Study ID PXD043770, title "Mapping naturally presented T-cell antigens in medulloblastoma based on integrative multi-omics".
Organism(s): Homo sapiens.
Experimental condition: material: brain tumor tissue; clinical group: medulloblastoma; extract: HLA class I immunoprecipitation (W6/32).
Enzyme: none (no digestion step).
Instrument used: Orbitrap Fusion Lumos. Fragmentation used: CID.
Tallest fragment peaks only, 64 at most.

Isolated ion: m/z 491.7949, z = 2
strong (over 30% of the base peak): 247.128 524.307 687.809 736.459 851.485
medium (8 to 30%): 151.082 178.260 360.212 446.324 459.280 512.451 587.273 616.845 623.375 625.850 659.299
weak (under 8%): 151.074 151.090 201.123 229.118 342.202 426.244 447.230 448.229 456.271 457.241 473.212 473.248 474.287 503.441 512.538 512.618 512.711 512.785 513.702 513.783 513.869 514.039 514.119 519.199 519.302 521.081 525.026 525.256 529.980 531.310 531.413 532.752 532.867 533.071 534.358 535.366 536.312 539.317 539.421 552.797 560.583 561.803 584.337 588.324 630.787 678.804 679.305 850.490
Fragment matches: 229.118 [y2-H2O] | 247.128 [y2] | 342.202 [y3-H2O] | 360.212 [y3] | 459.280 [y4] | 524.307 [b5] | 588.324 [y5] | 623.375 [b6] | 736.459 [b7] | 851.485 [b8]
Candidate: LPALEVLDL
Confidence in the match: very high
Modified residues: none; Elemental formula: C46H79N9O14; Error: +0.6 ppm; Backbone bonds with an ion: 5 of 8; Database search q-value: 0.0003; Source protein: Ras suppressor protein 1 (RSU1, Q15404); Order taken from the database: L1-L4